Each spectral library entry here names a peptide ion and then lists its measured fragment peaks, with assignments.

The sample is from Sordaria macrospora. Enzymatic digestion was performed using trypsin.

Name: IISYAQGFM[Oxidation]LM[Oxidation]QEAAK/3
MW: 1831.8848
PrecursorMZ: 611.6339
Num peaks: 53
126.432 7
126.459 9
126.479 5
129.102 31 y1-H2O
130.065 5
130.087 10 y1-NH3
136.075 36 imm(Y)
147.113 33 y1
152.106 5
159.092 12
173.091 5
173.130 5
195.476 5
197.128 5
197.518 6
197.537 15
199.072 7
199.180 100 a2
200.104 11
201.086 6
201.124 6 y2-NH3
211.144 6
213.159 7
216.099 6
218.149 13 y2
223.107 45
227.175 28 b2
230.151 6
235.106 5
249.162 12
251.103 31
289.187 7 y3
322.140 7 internal-SYA
357.066 7
418.232 12 y4
458.299 39
462.142 10
482.289 8
495.312 16
529.333 15
546.280 13 y5
595.371 12
674.295 18
693.326 20 y6
744.397 16
773.397 55
806.404 45 y7
889.449 20 y8-CH4SO
953.448 10 y8
1093.528 12 y10-CH4SO
1094.525 36
1141.567 10
1157.531 24 y10
How sure: 0.99

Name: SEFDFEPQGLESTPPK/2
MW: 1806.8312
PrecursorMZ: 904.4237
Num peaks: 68
126.055 2
129.102 1 y1-H2O
147.113 1 y1
154.050 2
171.076 1
189.087 9 a2
199.070 3 b2-H2O
217.081 25 b2
226.119 3 internal-PQ
235.108 5 internal-FD-CO
244.165 7 y2
249.123 2 internal-EF-CO
263.102 11 internal-FD
277.118 8 internal-EF
283.139 2 internal-PQG
301.814 6
319.128 3
323.208 2 y3-H2O
341.218 39 y3
346.140 3 b3-H2O
364.149 5 b3
368.227 1
374.136 2 internal-EFD-H2O
392.145 5 internal-EFD
394.173 2
396.224 2 internal-PQGL
410.170 5 internal-FDF
442.266 3 y4
461.167 9 b4-H2O
466.196 1
475.186 2
479.177 11 b4
479.253 1
493.201 2
511.219 2
525.266 6 internal-PQGLE
527.283 2 y10²⁺
529.298 4 y5
539.211 4 internal-EFDF
549.267 2
563.204 2
581.223 1
590.214 4
598.248 4 a5
608.225 6
612.296 1 internal-PQGLES
626.244 4 b5
658.338 6 y6
677.325 5
678.313 2
695.337 7
713.345 6
737.278 4 b6-H2O
755.289 3 b6
771.426 2 y7
828.445 9 y8
842.384 1
939.477 1 y9-NH3
956.498 3 y9
1017.538 1
1018.513 2
1035.540 4 y10-H2O
1053.558 100 y10
1164.590 6 y11-H2O
1182.594 16 y11
1329.667 10 y12
1444.698 6 y13
1591.769 1 y14
How sure: 0.99

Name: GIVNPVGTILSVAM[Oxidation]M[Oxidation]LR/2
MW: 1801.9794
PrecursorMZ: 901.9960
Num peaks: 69
126.487 10
129.102 7
134.619 5
136.076 21
137.007 5
143.118 40 a2
155.083 5
159.091 11
169.133 32 internal-PV-CO
171.113 56 b2
175.119 30 y1
183.148 7
197.128 19 internal-PV
201.122 9 internal-LS
211.145 5
212.104 4 internal-NP
214.119 35 internal-VN
225.123 19
225.159 8
229.118 25
230.115 5
254.150 14 internal-PVG
270.180 41 b3
272.171 8
285.155 6
294.145 13
311.171 32 internal-VNP
355.197 8 internal-PVGT
358.162 18
367.238 5
368.195 8 internal-NPVG
384.226 13 b4
397.924 6
436.255 9
450.269 7
459.227 6
468.277 7
514.274 31
563.317 20 b6-NH3
581.362 7 internal-PVGTIL
589.306 13
653.316 16 y5
661.340 17
688.379 9 y6-CH4SO
710.392 9 y13²⁺
711.412 11
752.376 27 y6
760.401 7
775.413 52 y7-CH4SO
824.495 12
839.409 64 y7
888.499 63 y8-CH4SO
932.468 23
952.496 96 y8
1001.572 38
1045.545 8
1065.577 53 y9
1095.640 41
1102.620 15
1159.655 98 y11-CH4SO
1166.620 32 y10
1205.618 9 y11-H2O
1223.649 86 y11
1258.717 13 y12-CH4SO
1291.757 42
1322.726 17 y12
1355.770 98 y13-CH4SO
1419.769 100 y13
1469.792 28
How sure: 0.99

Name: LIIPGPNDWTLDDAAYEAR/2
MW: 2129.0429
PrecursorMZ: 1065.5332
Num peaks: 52
155.081 2 internal-PG
175.119 4 y1
183.149 2
196.792 3
199.180 13 a2
201.123 1
204.086 1
212.103 1 internal-PN
227.175 24 b2
246.156 9 y2
301.836 3
327.128 4 internal-PND
340.260 1 b3
366.179 5 internal-PGPN
375.200 2 y3
384.149 2 internal-GPND
435.196 3
463.195 2
464.175 2
481.203 19 internal-PGPND
523.321 1
538.262 3 y4
609.298 2 y5
633.251 1
636.407 1
667.272 1
680.333 18 y6
768.323 2
795.364 14 y7
818.380 1
818.861 7 y14²⁺
847.374 5 y15²⁺
887.379 2 y16-NH3²⁺
895.905 100 y16²⁺
910.390 14 y8
952.438 14 y17²⁺
996.443 3
1023.473 18 y9
1111.469 2
1122.537 2
1124.527 28 y10
1125.515 2
1175.673 1
1310.595 38 y11
1383.653 1
1425.616 8 y12
1539.640 2
1545.660 1
1636.707 6 y14
1693.729 11 y15
1790.796 32 y16
1791.734 4
How sure: 0.99